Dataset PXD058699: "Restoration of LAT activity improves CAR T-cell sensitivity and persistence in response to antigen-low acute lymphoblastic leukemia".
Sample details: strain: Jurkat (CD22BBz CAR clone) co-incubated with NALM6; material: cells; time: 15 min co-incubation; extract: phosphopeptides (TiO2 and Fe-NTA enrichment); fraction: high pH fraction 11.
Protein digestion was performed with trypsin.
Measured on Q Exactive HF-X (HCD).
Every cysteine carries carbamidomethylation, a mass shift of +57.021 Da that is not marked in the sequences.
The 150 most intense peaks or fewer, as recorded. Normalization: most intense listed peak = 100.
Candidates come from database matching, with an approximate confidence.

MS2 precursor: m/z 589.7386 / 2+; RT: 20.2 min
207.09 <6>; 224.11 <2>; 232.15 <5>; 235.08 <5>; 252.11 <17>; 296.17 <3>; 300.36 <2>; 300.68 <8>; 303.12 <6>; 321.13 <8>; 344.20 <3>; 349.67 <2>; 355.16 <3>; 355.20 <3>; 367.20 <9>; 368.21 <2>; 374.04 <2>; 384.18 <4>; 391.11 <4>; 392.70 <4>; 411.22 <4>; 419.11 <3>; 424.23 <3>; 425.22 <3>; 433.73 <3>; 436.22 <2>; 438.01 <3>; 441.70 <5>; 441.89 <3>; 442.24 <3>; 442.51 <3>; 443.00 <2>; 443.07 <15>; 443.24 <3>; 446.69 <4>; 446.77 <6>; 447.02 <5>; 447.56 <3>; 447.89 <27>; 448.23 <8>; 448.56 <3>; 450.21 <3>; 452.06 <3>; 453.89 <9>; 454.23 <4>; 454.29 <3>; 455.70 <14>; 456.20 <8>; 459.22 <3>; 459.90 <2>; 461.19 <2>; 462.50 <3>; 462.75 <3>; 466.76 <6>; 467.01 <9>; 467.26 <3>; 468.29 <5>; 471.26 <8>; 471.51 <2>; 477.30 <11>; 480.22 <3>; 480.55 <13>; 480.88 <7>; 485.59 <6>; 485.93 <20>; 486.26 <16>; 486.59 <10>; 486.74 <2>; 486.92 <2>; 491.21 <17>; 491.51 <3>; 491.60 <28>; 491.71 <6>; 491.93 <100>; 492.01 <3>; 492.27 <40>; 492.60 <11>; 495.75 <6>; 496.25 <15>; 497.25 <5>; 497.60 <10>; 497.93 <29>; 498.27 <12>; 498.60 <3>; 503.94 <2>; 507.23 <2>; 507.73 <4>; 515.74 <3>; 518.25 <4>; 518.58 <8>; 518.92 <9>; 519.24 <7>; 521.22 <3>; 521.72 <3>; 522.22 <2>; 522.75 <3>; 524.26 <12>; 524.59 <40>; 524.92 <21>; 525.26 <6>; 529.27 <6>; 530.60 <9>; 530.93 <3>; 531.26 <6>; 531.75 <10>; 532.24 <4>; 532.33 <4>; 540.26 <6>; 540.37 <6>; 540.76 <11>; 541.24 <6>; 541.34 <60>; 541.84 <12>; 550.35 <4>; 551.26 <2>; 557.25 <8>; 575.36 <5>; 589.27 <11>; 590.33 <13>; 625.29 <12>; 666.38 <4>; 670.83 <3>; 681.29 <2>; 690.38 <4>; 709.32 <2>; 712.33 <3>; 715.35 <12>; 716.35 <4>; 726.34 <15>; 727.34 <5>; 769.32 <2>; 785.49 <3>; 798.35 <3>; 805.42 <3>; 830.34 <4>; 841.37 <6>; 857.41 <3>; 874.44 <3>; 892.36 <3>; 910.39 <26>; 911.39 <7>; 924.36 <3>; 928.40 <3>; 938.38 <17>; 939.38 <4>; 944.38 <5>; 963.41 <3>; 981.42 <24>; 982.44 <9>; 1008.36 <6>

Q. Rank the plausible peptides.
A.
  VAS(ph)DTEEADR(+6), probability 99%

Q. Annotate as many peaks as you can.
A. 296.17 -> y2+; 355.16 -> b4-H3PO4+; 367.20 -> y3+; 368.21 -> y3+ M+1; 455.70 -> y8-H3PO4++; 456.20 -> y8-H3PO4++ M+1; 496.25 -> y4+; 540.76 -> p-H3PO4++; 625.29 -> y5+; 709.32 -> y6-NH3+; 726.34 -> y6+; 727.34 -> y6+ M+1; 841.37 -> y7+; 910.39 -> y8-H3PO4+; 911.39 -> y8-H3PO4+ M+1; 981.42 -> y9-H3PO4+; 1008.36 -> y8+

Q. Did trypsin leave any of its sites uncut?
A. It has none.